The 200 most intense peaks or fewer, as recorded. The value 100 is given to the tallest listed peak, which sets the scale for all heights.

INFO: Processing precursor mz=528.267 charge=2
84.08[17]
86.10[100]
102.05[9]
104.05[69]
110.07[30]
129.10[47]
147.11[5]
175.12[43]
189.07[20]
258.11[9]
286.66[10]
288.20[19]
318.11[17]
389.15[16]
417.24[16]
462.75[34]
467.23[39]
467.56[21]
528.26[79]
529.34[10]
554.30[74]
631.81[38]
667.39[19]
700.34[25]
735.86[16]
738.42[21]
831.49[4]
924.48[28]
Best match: MGEAIHELR - probable or MGEALHELR - unlikely
The sequence fits with Ile and with Leu.
Chemical formula: C44H74N14O14S | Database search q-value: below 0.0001 | Protein: Chemotaxis protein (PP_4331, Q88EX1) | Neutral mass: 1054.519 Da | Order taken from the database: none
Peak identities (best match): y1 at 175.12 | y2 at 288.20 | y3 at 417.24 | y4 at 554.30 | y5 at 667.39 | y6 at 738.42 | y8 at 924.48 | y8++ at 462.75 | b2 at 189.07 | b3 at 318.11 | b4 at 389.15 | int GEA at 258.11 | immonium L/I at 86.10 | immonium E at 102.05 | immonium M at 104.05 | immonium H at 110.07

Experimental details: Origin (species): Pseudomonas putida KT2440. Conditions of this sample: strain: PaW85 (KT2440 isogenic); material: whole cells; genotype: truA deletion; medium: M9 glucose + casamino acids; time: mid-log phase. Enzymatic digestion was performed using trypsin. The data come from LTQ Orbitrap XL.